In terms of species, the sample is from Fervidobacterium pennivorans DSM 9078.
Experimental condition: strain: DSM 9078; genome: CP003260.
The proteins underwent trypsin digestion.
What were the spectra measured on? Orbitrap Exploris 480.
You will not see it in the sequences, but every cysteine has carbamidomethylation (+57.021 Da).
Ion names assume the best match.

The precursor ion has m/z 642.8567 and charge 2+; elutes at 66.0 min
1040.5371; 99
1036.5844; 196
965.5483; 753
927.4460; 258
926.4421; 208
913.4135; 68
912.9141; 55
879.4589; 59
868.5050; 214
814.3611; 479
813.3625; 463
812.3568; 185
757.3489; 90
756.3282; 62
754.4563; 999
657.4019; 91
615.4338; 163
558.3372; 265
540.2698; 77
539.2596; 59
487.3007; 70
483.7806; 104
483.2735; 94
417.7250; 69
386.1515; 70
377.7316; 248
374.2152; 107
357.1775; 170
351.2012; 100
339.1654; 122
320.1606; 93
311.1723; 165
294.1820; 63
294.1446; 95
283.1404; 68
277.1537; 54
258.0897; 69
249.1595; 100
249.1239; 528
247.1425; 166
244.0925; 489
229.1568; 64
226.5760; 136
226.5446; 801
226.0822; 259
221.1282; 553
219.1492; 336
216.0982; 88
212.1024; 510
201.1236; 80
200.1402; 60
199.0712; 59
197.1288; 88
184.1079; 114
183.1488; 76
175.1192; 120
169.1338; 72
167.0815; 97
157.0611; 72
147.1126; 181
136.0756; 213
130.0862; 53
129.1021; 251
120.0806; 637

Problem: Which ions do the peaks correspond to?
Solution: y8 754.4563 | y10 965.5483 | immonium F 120.0806 | a2 221.1282 | b2 249.1239 | y6 558.3372 | y8 2+ 377.7316 | y9 868.5050 | y11 1036.5844 | int. NPV 311.1723 | y1 175.1192 | y4 374.2152 | y10 2+ 483.2735 | b3 320.1606 | y7 657.4019 | y5 487.3007 | int. APN 283.1404

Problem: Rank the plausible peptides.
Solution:
- TFAPNPVALAAGR | 0.99

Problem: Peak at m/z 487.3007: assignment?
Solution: Ion y5 is the peak at m/z 487.3007: the last 5 residues (LAAGR), charge 1+.

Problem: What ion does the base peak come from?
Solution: It is y8 at m/z 754.4563: the last 8 residues (PVALAAGR), charge 1+.

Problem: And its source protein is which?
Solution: Ornithine/acetylornithine aminotransferase (Ferpe_0315, H9UAB3), residues 272 to 284.

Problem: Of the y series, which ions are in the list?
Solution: y1, y4, y5, y6, y7, y8, y9, y10 and y11.